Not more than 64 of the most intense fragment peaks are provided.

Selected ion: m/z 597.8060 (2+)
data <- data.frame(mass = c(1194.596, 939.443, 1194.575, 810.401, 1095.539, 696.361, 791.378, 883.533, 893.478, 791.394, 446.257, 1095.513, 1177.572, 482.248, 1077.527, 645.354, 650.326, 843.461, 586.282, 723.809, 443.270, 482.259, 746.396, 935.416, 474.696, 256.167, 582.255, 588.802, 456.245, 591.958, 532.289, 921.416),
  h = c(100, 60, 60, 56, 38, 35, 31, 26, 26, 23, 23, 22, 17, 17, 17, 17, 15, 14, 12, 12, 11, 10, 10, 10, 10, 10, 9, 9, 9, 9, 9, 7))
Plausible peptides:
1. VK[+27.9949]ENSYADIK 0.85
2. other 0.15
Mods: formylation on K2; Calculated mass: 1193.5928 Da; Mass error: +3.9 ppm; Matched intensity: 51%; Bond coverage: 7 of 9; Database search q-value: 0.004; Measured neutral mass: 1193.597 Da; Order not shown by the fragments: A7-D8, I9-K10
Identified fragments:
| m/z | ion |
|---|---|
| 446.257 | y4 |
| 696.361 | y6 |
| 810.401 | y7 |
| 939.443 | y8 |
| 1095.539 | y9 |
| 256.167 | b2 |
| 586.282 | b5 |
| 935.416 | b8 |
| 921.416 | y8-18 |
| 1077.527 | y9-18 |
| 588.802 | parent-18(2+) |
| 1194.596 | parent |

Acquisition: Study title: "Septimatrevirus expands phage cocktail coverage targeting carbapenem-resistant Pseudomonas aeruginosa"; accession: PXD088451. Septimatrevirus and Pbunavirus phages were isolated and characterized for host range against carbapenem-resistant Pseudomonas aeruginosa, cytotoxicity and cocktail stability. Proteomics was used to characterize a purified phage preparation (virion proteins); a single run is deposited. The peptides result from digestion with trypsin. Instrument: timsTOF HT.